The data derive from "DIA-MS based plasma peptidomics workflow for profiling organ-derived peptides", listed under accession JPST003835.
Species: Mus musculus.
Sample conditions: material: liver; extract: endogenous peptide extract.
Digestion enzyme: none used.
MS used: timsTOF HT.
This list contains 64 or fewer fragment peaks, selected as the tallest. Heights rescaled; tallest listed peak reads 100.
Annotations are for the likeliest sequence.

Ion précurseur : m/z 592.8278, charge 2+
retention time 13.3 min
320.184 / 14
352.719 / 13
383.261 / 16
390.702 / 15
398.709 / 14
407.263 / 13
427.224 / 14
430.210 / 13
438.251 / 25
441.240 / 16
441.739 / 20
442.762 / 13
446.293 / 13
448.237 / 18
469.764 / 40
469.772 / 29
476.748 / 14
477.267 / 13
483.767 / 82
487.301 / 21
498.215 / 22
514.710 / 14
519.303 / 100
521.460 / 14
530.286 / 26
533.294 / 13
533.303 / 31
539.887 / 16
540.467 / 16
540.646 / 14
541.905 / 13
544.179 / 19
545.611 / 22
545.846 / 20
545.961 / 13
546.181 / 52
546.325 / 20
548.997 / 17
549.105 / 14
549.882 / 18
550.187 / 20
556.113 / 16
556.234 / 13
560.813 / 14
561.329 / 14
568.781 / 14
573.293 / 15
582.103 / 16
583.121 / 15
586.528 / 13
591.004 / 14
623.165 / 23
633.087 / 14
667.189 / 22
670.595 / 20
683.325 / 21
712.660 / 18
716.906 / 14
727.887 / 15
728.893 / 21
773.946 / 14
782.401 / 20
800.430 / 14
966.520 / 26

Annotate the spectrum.
519.303: y10++, 498.215: b4, 683.325: b6, 782.401: b7, 427.224: b8++, 966.520: b9, 483.767: b9++, 533.294: b10++

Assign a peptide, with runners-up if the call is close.
- M[Oxidation]HVNGKVALVT	98%

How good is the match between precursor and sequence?
Calculated m/z: 592.8264; error: +2.3 ppm.